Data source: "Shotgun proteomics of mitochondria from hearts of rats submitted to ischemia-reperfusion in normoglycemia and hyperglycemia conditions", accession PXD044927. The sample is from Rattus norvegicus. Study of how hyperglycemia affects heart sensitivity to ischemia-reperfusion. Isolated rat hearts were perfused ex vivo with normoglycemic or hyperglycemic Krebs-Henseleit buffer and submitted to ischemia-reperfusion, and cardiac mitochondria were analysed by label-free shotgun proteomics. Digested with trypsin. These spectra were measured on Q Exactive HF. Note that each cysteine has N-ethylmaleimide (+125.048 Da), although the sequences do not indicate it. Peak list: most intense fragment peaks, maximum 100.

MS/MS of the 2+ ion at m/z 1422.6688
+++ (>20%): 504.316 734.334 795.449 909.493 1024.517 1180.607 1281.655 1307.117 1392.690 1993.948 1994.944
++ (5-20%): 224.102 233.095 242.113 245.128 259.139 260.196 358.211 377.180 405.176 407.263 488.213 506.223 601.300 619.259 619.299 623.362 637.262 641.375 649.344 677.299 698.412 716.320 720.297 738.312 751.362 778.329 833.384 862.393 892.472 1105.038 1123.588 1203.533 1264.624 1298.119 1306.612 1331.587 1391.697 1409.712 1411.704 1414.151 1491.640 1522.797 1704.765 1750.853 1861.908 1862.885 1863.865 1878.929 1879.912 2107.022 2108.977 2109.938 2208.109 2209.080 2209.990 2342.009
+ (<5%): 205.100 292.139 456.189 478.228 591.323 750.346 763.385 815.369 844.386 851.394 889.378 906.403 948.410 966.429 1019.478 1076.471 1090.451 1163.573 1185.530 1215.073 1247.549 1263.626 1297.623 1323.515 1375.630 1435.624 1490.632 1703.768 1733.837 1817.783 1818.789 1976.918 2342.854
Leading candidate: MTPSGYTLDQCIQTGVDNPGHPFIK, 99%
Modified residues: only the fixed ones | Monoisotopic mass: 2843.3259 Da | Precursor error: -1.0 ppm | Matched intensity: 64% | Cleavages seen: 18 of 24 | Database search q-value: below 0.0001 | Measured neutral mass: 2843.323 Da | Stretches of unproven order: M1-T2, P3-Y6, P19-G20, I24-K25
Peak identities: 504.32 y4, 795.45 y7, 1307.12 y23++ iso1, 909.49 y8, 1281.66 y12, 1180.61 y11, 1994.94 y17 iso1, 1392.69 y13-NH3, 1024.52 y9, 1993.95 y17, 1306.61 y23++, 1750.85 y15, 1409.71 y13, 405.18 int. PSGY, 1522.80 y14, 245.13 int. PF, 506.22 int. PSGYT, 1298.12 y23-NH3++, 260.20 y2, 2107.02 y18, 833.38 b8-H2O, 720.30 b7-H2O, 637.26 b6, 358.21 int. PFI, 242.11 int. PSG, 649.34 int. PGHPFI, 641.38 y5, 1391.70 y13-H2O, 1123.59 y10, 407.26 y3, 224.10 int. PSG-H2O, 1414.15 prec-NH3++, 233.10 b2, 1264.62 y12-NH3, 738.31 b7, 892.47 y8-NH3, 966.43 b9, 851.39 b8, 1297.62 y23-H2O++, 1435.62 b12, 1733.84 y15-NH3, 1163.57 y11-NH3, 1976.92 y17-NH3, 205.10 a2, 1076.47 b10-H2O, 292.14 int. PGH, 456.19 b5-H2O, 948.41 b9-H2O